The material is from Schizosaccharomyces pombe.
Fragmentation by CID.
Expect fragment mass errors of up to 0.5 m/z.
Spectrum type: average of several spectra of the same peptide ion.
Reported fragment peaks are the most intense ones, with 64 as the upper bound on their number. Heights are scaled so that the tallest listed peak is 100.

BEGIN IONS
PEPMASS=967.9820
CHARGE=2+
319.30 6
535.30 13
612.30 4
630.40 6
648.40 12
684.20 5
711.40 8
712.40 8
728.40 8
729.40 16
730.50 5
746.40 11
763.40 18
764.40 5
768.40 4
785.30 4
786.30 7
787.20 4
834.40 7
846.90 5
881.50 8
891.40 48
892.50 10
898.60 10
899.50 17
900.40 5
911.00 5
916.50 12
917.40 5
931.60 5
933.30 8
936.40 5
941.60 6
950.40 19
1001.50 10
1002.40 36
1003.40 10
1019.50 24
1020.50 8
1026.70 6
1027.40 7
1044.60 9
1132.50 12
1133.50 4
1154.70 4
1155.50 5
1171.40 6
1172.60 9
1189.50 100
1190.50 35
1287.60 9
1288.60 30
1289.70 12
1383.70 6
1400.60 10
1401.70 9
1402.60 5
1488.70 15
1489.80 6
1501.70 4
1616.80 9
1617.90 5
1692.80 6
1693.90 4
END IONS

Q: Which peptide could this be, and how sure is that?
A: NQGFSLVGIQGADITDGSR
Certainty: 0.99

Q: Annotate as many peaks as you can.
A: y3 at 319.30; y5 at 535.30; y6 at 648.40; b7-H2O at 728.40; b7-NH3 at 729.40; b7-NH3 isotope at 730.50; b7 at 746.40; y7 at 763.40; y7 isotope at 764.40; b8-H2O at 785.30; b8-NH3 at 786.30; b8-NH3 isotope at 787.20; y8 at 834.40; y17++ at 846.90; y9 at 891.40; y9 isotope at 892.50; b9-H2O at 898.60; b9-NH3 at 899.50; b9-NH3 isotope at 900.40; y18++ at 911.00; b9 at 916.50; b9 isotope at 917.40; y10-H2O at 1001.50; y10-NH3 at 1002.40; y10-NH3 isotope at 1003.40; y10 at 1019.50; y10 isotope at 1020.50; b10-NH3 at 1027.40; b10 at 1044.60; y11 at 1132.50; y11 isotope at 1133.50; b12-H2O at 1154.70; b12-NH3 at 1155.50; b12 at 1172.60; y12 at 1189.50; y12 isotope at 1190.50; b13 at 1287.60; y13 at 1288.60; y13 isotope at 1289.70; b14 at 1400.60; y14 at 1401.70; y14 isotope at 1402.60; y15 at 1488.70; y15 isotope at 1489.80; b15 at 1501.70; b16 at 1616.80; y17 at 1692.80; y17 isotope at 1693.90